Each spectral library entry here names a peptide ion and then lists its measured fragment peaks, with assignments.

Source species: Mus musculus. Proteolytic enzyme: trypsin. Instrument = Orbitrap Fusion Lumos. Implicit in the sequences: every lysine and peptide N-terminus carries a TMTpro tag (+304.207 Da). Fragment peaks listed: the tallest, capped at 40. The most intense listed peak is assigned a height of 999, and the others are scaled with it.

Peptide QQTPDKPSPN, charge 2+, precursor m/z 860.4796
(230.113,531) "y2",
(230.170,537),
(305.214,635) "tag ion",
(388.287,494),
(405.277,227) "a1",
(414.198,124) "y4",
(433.272,880) "b1",
(530.361,170) "int. KP",
(533.336,144) "a2",
(561.330,724) "b2",
(576.329,99),
(617.393,161) "int. KPS",
(618.351,126),
(634.382,273) "a3",
(645.386,346) "int. PDK",
(662.377,999) "b3",
(829.471,408) "y5-NH3",
(846.497,703) "y5",
(874.457,951) "b5",
(891.482,214),
(903.459,99),
(1041.550,234) "y7-NH3",
(1058.576,631) "y7",
(1077.595,76),
(1142.603,75) "y8-NH3",
(1146.618,169),
(1149.632,162),
(1159.622,150) "y8",
(1270.656,98) "y9-NH3",
(1278.764,150) "a6",
(1287.727,97),
(1306.745,78),
(1306.758,540) "b6",
(1403.812,73) "b7",
(1462.847,139) "a8",
(1472.827,73) "b8-H2O",
(1490.839,266) "b8",
(1559.803,149),
(1656.057,100),
(1702.922,359)
Estimated probability: 99%

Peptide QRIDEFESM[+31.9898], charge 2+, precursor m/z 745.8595
(120.081,133) "F immonium",
(175.119,119),
(182.048,263) "y1",
(230.170,227),
(233.180,110),
(240.097,163),
(269.080,240) "y2",
(303.177,92),
(305.214,271) "tag ion",
(311.135,794),
(354.177,113),
(382.172,959),
(388.288,128),
(433.273,130) "b1",
(451.320,430),
(453.209,780),
(473.767,181) "b5++",
(538.352,147),
(547.302,101) "b6++",
(566.293,97),
(586.294,112),
(605.392,87),
(652.395,210),
(662.373,122),
(682.414,96),
(723.432,225),
(800.456,121) "b4-NH3",
(817.485,589) "b4",
(852.475,85),
(853.480,189),
(923.512,117),
(924.515,301),
(929.503,123) "b5-NH3",
(1037.592,89),
(1194.644,210) "a7",
(1222.636,293) "b7",
(1316.572,87),
(1330.571,242),
(1333.586,321),
(1335.593,999)
Estimated probability: 90%

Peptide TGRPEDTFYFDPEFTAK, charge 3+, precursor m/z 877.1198
(110.071,161),
(120.081,183) "F immonium",
(136.076,180) "Y immonium",
(175.119,208),
(227.102,228) "int. PE",
(230.170,254),
(244.093,618),
(305.214,284) "tag ion",
(310.195,111) "b3++",
(319.193,126),
(323.226,120),
(342.130,118) "int. PED",
(357.176,187),
(451.320,999) "y1",
(458.224,117),
(522.357,421) "y2",
(548.373,179),
(569.258,123),
(590.818,111),
(598.389,375),
(623.404,379) "y3",
(672.851,112),
(706.435,206),
(727.431,336),
(770.473,230) "y4",
(798.468,760),
(911.552,306),
(960.507,375) "b6",
(996.568,489) "y6",
(1039.608,119),
(1236.625,110),
(1343.688,118) "a9",
(1371.690,182) "b9",
(1473.646,202),
(1477.660,156),
(1478.665,346),
(1593.885,153),
(1633.783,991) "b11",
(1689.958,136),
(2475.242,182)
Estimated probability: 99%